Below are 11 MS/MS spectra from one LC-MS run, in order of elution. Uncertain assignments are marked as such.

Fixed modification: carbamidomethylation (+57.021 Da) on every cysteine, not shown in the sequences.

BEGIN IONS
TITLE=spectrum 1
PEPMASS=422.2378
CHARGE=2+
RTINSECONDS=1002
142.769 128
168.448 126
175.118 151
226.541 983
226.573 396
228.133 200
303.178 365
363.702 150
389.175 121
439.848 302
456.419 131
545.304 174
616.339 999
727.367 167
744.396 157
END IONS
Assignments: {"y5+": 616.339, "y2+": 303.178, "b2+": 228.133, "y4+": 545.304, "y6-NH3+": 727.367, "y6+": 744.396, "y1+": 175.118}
First choice: VQALEQR
Estimated confidence: 0.90
Could also be: none found
PTMs: none
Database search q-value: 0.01

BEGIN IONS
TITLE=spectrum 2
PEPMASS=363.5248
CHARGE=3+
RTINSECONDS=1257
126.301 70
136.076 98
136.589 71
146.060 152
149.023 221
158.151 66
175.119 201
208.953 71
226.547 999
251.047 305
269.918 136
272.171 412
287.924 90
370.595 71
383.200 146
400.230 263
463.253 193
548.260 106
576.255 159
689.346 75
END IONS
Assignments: {"y2+": 272.171, "y4+": 400.230, "y1+": 175.119, "y9++": 383.200, "b8+": 689.346, "y2++": 136.589}
First choice: VHSGGPGPGAPR
Estimated confidence: 0.55
Could also be: none found

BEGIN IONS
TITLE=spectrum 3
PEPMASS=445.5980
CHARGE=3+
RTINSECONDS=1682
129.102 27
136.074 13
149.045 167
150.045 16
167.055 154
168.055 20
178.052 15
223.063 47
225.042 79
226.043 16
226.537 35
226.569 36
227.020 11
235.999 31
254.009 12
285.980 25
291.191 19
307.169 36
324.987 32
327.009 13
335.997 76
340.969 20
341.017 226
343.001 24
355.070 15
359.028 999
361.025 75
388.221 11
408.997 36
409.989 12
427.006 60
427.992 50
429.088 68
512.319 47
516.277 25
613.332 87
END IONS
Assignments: {"b5+": 613.332, "b5++": 307.169, "Y immonium": 136.074}
First choice: LRSQQISKIYV
Estimated confidence: 0.60
Could also be: none found

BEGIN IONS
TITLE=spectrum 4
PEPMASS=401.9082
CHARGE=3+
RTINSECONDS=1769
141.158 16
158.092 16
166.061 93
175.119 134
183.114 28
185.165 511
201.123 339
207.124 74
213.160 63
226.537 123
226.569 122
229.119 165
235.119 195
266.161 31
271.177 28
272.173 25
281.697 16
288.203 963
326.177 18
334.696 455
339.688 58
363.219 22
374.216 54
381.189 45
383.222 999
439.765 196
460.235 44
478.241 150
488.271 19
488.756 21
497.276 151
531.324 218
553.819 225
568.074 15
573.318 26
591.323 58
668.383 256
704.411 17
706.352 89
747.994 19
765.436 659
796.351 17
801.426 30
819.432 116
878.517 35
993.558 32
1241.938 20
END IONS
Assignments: {"b4-H2O+": 383.222, "y2+": 288.203, "b2+": 201.123, "y1+": 175.119, "b2-H2O+": 183.114, "y2-NH3+": 271.177, "b5+": 488.271, "y1-NH3+": 158.092}
First choice: SITVSALPFLR
Estimated confidence: 0.90
Could also be: none found
PTMs: none
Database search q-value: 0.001
Probable second peptide in the scan: VLDLPHKDLR, 3+, precursor 402.57. Ions: b2+ 213.160, y4+ 531.324, y5+ 668.383, y6+ 765.436, y7+ 878.517

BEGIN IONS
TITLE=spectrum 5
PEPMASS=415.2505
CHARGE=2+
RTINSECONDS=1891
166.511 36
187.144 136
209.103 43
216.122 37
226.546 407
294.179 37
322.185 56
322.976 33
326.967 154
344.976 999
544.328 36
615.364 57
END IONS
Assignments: {"a2+": 187.144, "y5+": 615.364, "y2+": 294.179}
First choice: TLHAIFK
Estimated confidence: 0.55
Could also be: none found

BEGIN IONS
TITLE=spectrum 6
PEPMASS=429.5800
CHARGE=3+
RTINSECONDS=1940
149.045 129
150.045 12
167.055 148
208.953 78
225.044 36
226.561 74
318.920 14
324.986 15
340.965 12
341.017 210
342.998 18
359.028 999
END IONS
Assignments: none
First choice: KKQQLSIGPCK
Estimated confidence: 0.60
Could also be: none found

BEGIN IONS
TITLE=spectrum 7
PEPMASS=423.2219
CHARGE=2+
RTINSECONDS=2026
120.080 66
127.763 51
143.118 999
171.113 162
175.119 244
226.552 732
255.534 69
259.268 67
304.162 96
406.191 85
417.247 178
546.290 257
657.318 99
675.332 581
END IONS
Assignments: {"a2+": 143.118, "y5+": 675.332, "y4+": 546.290, "y1+": 175.119, "y3+": 417.247, "b2+": 171.113, "y5-H2O+": 657.318, "y2+": 304.162}
First choice: GLEELER
Estimated confidence: 0.90
Could also be: none found
PTMs: none
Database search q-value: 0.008

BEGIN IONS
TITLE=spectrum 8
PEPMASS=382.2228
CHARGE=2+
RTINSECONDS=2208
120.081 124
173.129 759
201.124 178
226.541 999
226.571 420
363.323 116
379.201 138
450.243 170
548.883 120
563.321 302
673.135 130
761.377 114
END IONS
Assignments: {"a2+": 173.129, "y5+": 563.321, "b2+": 201.124, "y4+": 450.243, "y3+": 379.201}
First choice: SLLATMK
Estimated confidence: 0.80
Could also be: none found

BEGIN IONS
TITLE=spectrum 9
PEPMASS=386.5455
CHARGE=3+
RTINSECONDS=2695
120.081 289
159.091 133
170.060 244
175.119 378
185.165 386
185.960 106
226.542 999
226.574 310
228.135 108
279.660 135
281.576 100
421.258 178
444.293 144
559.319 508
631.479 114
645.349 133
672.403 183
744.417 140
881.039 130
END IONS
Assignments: {"y1+": 175.119, "F immonium": 120.081, "y3+": 421.258, "y6+": 744.417, "y4++": 279.660, "y5+": 645.349, "W immonium": 159.091}
First choice: WVQVSHVFR
Estimated confidence: 0.98
Could also be: none found
PTMs: none
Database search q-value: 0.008

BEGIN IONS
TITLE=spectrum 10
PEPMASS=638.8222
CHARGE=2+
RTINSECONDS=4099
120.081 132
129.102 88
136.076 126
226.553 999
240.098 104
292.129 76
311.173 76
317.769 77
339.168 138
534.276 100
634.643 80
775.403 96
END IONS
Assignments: {"b3+": 339.168, "Y immonium": 136.076, "b2+": 240.098, "y5+": 534.276, "y7+": 775.403, "y1-H2O+": 129.102, "a3+": 311.173}
First choice: [Gln->pyro-Glu]-QQVYQLGGICK
Estimated confidence: 0.90
Could also be: none found
PTMs: cyclisation to pyroglutamate on the N-terminus
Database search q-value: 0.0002

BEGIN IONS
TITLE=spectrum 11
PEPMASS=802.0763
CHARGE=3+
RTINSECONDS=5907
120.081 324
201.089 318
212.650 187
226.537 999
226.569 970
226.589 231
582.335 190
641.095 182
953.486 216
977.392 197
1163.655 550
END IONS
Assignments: {"y11+": 1163.655, "F immonium": 120.081, "b2+": 201.089, "y11++": 582.335}
First choice: AEACFSLPFFAPLGLQGSINHK
Estimated confidence: 0.60
Could also be: none found

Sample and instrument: The protease here was trypsin. Measured on Orbitrap Exploris 480.